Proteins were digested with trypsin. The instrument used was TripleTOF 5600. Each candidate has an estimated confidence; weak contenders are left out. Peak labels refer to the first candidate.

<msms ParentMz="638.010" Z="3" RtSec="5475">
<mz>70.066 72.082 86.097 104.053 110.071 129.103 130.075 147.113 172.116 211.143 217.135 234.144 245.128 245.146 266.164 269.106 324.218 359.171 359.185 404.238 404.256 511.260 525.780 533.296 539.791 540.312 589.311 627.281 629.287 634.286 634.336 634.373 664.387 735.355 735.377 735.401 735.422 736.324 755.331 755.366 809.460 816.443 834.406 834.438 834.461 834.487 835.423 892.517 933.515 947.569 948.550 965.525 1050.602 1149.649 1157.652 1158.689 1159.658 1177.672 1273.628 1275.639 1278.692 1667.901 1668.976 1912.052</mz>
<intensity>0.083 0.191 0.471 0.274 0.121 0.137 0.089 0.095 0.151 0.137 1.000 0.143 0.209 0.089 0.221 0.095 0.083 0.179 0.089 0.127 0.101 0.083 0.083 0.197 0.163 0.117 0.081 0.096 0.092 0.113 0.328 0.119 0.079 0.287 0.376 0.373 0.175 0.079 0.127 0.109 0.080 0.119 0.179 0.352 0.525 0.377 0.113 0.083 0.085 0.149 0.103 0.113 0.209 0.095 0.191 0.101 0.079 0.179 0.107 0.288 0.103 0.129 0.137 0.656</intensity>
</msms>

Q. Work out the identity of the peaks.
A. 147.113 (y1 +K), 234.144 (y2 +S), 404.256 (y4 +GL), 533.296 (y5 +E), 634.336 (y6 +T), 735.377 (y7 +T), 834.461 (y8 +V), 947.569 (y9 +I), 1157.652 (y11 +PL), 1667.901 (y15), 245.128 (b2 +ML), 359.171 (b3 +N), 627.281 (b5 +MH), 755.366 (b6 +K), 965.525 (b8 +PL), 539.791 (b9²⁺ +I), 1177.672 (b10 +V), 589.311 (b10²⁺), 1278.692 (b11 +T), 129.103 (y1-H2O), 359.185 (y7-H2O²⁺), 816.443 (y8-H2O), 634.373 (y12-H2O²⁺), 834.406 (b7-H2O), 835.423 (b7-NH3), 1159.658 (b10-H2O), 217.135 (a2), 1149.649 (a10), 1912.052 (precursor), 211.143 (internal PL), 266.164 (internal HK), 269.106 (internal MH), 70.066 (Imm-P), 72.082 (Imm-V), 86.097 (Imm-L/I), 104.053 (Imm-M), 110.071 (Imm-H)

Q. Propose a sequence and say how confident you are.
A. MLNMHKPLIVTTEGLSK
Probability correct: 99%
Next best: none in contention

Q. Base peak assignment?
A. mz=217.135; ion=a2; description=the first 2 residues (ML), charge 1+, minus CO

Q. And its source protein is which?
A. Iron-containing alcohol dehydrogenase (Lreu_0030, A5VHI2, Limosilactobacillus reuteri), residues 29 to 45.

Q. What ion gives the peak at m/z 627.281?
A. The peak at m/z 627.281 belongs to b5, i.e. the first 5 residues (MLNMH), charge 1+.

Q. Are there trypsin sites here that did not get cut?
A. None.